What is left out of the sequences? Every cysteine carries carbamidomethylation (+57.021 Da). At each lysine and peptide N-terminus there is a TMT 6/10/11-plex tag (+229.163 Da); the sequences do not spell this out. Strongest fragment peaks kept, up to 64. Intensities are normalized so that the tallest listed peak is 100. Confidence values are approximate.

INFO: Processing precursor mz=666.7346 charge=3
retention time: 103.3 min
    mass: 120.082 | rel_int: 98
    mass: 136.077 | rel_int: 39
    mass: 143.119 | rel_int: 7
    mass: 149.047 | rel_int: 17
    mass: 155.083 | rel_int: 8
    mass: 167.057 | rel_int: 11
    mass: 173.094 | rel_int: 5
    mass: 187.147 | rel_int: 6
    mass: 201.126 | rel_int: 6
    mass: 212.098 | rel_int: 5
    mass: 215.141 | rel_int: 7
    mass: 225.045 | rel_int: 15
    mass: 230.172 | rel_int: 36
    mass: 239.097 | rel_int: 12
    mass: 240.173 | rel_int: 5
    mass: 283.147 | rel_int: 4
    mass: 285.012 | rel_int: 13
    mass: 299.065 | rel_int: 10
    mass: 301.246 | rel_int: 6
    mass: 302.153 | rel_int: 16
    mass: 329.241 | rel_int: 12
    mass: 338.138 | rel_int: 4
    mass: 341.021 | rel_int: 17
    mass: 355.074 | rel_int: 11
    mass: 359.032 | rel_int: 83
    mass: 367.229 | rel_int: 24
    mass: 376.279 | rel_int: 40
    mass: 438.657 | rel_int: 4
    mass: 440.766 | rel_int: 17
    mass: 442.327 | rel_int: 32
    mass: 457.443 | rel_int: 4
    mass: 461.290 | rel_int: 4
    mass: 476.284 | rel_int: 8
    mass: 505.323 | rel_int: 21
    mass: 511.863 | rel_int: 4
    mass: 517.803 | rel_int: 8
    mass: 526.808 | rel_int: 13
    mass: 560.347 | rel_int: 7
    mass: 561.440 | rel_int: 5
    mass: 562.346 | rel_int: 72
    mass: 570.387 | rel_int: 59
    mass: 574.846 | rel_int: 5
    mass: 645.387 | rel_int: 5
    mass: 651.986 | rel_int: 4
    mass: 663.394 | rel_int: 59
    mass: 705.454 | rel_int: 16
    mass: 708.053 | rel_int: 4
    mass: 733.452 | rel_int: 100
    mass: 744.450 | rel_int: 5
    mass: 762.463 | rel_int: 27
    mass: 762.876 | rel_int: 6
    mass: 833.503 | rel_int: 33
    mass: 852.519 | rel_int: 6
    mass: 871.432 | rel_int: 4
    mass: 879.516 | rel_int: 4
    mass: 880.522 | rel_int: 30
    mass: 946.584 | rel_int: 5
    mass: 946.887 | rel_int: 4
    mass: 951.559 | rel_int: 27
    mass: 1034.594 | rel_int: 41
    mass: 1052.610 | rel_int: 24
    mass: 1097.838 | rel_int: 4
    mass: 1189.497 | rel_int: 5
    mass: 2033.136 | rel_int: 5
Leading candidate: VIQYFATIAVTGEK
Estimated confidence: 99%
Lower-ranked matches: none
Chemical formula: C88[13C]8H154N18[15N]2O25
Matched intensity: 68%
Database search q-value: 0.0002
From protein: Myosin-1 (Myh1, Q5SX40)
Location: 192-205
Precursor neutral mass: 1997.182 Da
Stretches of unproven order: none
Peak assignments:
ion	m/z
b4	733.452
immonium F	120.082
y3	562.346
b3	570.387
y4	663.394
b7-H2O	1034.594
y1	376.279
immonium Y	136.077
tag ion	230.172
y6	833.503
b2	442.327
b5	880.522
b6	951.559
y5	762.463
b7	1052.610
y2	505.323
a4	705.454
b1	329.241
int(AT-H2O)	155.083
int(TI)	215.141
int(TI-CO)	187.147
a1	301.246
int(VT)	201.126
y7	946.584
int(AT)	173.094
y4-H2O	645.387
y5-H2O	744.450

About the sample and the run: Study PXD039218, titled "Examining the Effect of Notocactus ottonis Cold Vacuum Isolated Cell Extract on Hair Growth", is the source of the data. The sample: organism: Mus musculus; material: skin; treatment: vehicle (propylene glycol, ethanol, water); time: 1 week; fraction: 4. Proteins were proteolysed with trypsin. The measurements used Q Exactive as the mass spectrometer and HCD for fragmentation.